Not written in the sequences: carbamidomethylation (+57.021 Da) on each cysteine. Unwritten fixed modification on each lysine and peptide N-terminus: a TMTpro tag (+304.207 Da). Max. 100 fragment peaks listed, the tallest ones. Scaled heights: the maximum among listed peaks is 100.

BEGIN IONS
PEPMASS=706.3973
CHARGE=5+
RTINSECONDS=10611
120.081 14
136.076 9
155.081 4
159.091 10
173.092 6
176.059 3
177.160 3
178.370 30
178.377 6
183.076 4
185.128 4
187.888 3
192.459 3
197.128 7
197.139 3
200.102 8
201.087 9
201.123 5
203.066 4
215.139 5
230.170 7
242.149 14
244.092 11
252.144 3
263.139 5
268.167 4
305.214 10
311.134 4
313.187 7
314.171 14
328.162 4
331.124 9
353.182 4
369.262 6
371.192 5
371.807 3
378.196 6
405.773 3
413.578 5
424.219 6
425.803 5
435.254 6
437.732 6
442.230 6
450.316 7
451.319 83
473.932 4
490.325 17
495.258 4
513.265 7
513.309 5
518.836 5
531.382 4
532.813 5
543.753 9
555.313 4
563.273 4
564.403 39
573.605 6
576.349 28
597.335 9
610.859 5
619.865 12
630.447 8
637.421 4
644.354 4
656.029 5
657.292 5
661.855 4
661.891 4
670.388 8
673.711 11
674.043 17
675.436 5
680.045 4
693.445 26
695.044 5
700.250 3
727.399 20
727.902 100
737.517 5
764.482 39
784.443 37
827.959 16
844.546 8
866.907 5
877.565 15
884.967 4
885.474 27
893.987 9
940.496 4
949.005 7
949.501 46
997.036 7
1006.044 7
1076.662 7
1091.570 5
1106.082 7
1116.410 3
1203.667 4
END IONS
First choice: KLEGDSTDLSDQIAELQAQIAELK
How sure: near certain, 99%
Formula: C135[13C]21H262N32[15N]6O52
Calculated monoisotopic mass: 3526.9552 Da
Mass error: -1.4 ppm
Matched intensity: 65%
Bonds covered: 20 of 23
Source protein: Myosin-9 (Myh9, Q8VDD5)
Protein positions: 1052-1075
Species: Mus musculus
Residues the ladder does not order: A14-E15, L16-Q17, A18-Q19
Identified fragments: 451.319 is y(1) +K; 564.403 is y(2) +L; 693.445 is y(3) +E; 764.482 is y(4) +A; 877.565 is y(5) +I; 1076.662 is y(7) +AQ; 737.517 is b(1) +K; 369.262 is b(1)++; 425.803 is b(2)++ +L; 490.325 is b(3)++ +E; 518.836 is b(4)++ +G; 576.349 is b(5)++ +D; 619.865 is b(6)++ +S; 670.388 is b(7)++ +T; 727.902 is b(8)++ +D; 784.443 is b(9)++ +L; 827.959 is b(10)++ +S; 885.474 is b(11)++ +D; 949.501 is b(12)++ +Q; 1006.044 is b(13)++ +I; 1106.082 is b(15)++ +AE; 675.436 is y(3)-H2O; 610.859 is b(6)-H2O++; 940.496 is b(12)-H2O++; 997.036 is b(13)-H2O++; 173.092 is internal AE-CO; 183.076 is internal AE-H2O; 185.128 is internal IA; 200.102 is internal QA; 201.087 is internal AE; 201.123 is internal LS; 203.066 is internal DS; 242.149 is internal QI; 244.092 is internal DQ; 313.187 is internal QIA; 314.171 is internal IAE; 328.162 is internal QAQ; 331.124 is internal SDQ; 353.182 is internal ELQ-H2O; 371.192 is internal ELQ; 442.230 is internal QIAE; 305.214 is tag ion

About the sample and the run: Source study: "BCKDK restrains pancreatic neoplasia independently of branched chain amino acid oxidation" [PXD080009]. Sample: Mus musculus. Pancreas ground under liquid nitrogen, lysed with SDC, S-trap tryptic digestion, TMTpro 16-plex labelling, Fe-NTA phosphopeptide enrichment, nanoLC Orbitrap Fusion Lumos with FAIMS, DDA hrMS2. Conditions of this sample: material: pancreas tissue; extract: phosphopeptide enrichment (Fe-NTA). Protease for the digest: trypsin. Mass spectrometer Orbitrap Fusion Lumos, fragmentation HCD.